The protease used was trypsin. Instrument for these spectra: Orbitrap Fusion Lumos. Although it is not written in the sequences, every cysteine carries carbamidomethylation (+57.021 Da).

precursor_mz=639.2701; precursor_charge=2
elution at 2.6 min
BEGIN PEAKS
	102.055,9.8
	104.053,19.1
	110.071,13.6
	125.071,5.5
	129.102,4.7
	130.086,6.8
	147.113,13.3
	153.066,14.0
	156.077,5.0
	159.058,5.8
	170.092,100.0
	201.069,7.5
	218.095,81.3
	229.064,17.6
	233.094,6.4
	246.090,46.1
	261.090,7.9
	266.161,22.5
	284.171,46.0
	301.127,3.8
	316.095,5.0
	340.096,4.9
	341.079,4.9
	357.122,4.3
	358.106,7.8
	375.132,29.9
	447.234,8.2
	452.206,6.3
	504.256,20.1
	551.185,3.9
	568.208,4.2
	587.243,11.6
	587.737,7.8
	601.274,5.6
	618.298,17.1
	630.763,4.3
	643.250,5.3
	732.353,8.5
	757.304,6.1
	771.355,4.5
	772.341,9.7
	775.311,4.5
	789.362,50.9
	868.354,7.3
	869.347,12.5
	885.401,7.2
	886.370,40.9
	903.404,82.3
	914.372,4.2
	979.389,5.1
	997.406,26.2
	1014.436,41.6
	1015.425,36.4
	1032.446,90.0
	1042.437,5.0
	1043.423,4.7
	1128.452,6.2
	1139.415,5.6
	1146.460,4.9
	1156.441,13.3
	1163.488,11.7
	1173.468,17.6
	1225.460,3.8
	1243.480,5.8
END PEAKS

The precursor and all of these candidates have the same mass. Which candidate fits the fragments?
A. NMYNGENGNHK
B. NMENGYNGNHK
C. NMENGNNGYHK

Chosen: C (NMENGNNGYHK). Match counts for b and y ions: 5 for A, 10 for B and 12 for C.

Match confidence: 99%
Identified fragments:
y9 1032.446
y8 903.404
a2 218.095
y7 789.362
b2 246.090
y2 284.171
y9-H2O 1014.436
y8-NH3 886.370
y9-NH3 1015.425
b3 375.132
y2-H2O 266.161
y4 504.256
imm(M) 104.053
b2-NH3 229.064
y5 618.298
imm(H) 110.071
y1 147.113
y10 1163.488
imm(E) 102.055
y7-NH3 772.341
y3 447.234
internal ME 261.090
b3-NH3 358.106
y1-NH3 130.086
internal ME-CO 233.094
y8^2 452.206
y5-NH3 601.274
y10-NH3 1146.460
y1-H2O 129.102
b3-H2O 357.122
internal YH 301.127